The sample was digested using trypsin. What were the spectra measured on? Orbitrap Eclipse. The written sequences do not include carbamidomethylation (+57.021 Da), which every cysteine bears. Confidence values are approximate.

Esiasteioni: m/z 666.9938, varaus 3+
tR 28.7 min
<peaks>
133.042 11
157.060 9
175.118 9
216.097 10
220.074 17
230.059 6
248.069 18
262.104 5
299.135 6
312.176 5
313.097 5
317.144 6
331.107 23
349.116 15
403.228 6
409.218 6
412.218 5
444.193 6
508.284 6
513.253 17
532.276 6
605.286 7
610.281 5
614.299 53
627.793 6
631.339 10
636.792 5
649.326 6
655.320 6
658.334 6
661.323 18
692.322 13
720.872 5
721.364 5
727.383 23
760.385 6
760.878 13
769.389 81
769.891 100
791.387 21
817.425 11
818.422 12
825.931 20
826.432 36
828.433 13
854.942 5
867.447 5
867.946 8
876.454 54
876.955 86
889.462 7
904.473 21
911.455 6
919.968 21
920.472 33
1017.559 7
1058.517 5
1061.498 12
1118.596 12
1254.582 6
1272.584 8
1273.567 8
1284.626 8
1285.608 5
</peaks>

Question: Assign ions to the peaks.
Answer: 175.118 [y1 +R]; 312.176 [y2 +H]; 513.253 [y4 +SN]; 614.299 [y5 +T]; 727.383 [y6 +I]; 828.433 [y7 +T]; 1058.517 [y9 +ET]; 1284.626 [y11 +PE]; 769.389 [y13++ +PR]; 825.931 [y14++ +L]; 876.454 [y15++ +T]; 919.968 [y16++ +S]; 248.069 [b2 +CS]; 349.116 [b3 +T]; 1272.584 [b11]; 636.792 [b11++]; 760.385 [y13-H2O++]; 760.878 [y13-NH3++]; 817.425 [y14-NH3++]; 867.447 [y15-H2O++]; 867.946 [y15-NH3++]; 230.059 [b2-H2O]; 331.107 [b3-H2O]; 444.193 [b4-H2O]; 1254.582 [b11-H2O]; 627.793 [b11-H2O++]; 133.042 [a1]; 220.074 [a2]; 661.323 [parent-NH3+++]; 769.891 [y13++ 13C]; 826.432 [y14++ 13C]; 876.955 [y15++ 13C]; 920.472 [y16++ 13C]

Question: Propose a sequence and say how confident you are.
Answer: CSTLPRPEETTITSNHR (99%)
Probably mixed in: SQTIIVSGESGAGK, charge 2, m/z 667.35; its peaks: 216.097 [b2]; 317.144 [b3]; 605.286 [y7]; 692.322 [y8]; 791.387 [y9]; 904.473 [y10]; 1017.559 [y11]; 1118.596 [y12]